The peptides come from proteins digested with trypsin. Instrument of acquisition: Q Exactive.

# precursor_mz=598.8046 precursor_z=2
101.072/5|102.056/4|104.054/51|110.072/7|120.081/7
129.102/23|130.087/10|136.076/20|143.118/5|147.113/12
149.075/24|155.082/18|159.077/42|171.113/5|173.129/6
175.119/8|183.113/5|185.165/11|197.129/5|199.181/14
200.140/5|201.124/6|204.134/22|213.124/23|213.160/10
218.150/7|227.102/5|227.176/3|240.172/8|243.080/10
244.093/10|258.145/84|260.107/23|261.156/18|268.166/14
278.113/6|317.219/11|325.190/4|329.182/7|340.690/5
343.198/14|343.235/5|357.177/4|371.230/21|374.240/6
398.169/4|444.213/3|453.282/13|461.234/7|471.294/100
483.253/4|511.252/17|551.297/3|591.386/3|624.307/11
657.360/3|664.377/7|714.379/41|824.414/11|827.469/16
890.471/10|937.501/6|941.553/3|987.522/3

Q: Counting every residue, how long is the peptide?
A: Number of residues: 10.

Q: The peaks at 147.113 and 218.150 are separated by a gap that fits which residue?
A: Spacing 71.037 -> alanine (A), residue mass 71.037.

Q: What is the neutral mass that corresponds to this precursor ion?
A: Computed: 1195.595 Da. Method: (m/z − 1.00728) × 2.

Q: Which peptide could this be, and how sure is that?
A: MQISLYNEAK (very strong)

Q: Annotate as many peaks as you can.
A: 147.113 is y1 | 218.150 is y2 | 461.234 is y4 | 624.307 is y5 | 824.414 is y7 | 937.501 is y8 | 260.107 is b2 | 129.102 is y1-H2O | 130.087 is y1-NH3 | 200.140 is y2-H2O | 201.124 is y2-NH3 | 329.182 is y3-H2O | 444.213 is y4-NH3 | 243.080 is b2-NH3 | 101.072 is Q immonium | 102.056 is E immonium | 104.054 is M immonium | 136.076 is Y immonium
Further peaks fit a co-eluting peptide: SAVLIGGEPGIGK, 2+, precursor 599.35. Ions: 159.077 is b2 | 204.134 is y2 | 258.145 is b3 | 317.219 is y3 | 371.230 is b4 | 374.240 is y4 | 471.294 is y5 | 657.360 is y7 | 714.379 is y8 | 827.469 is y9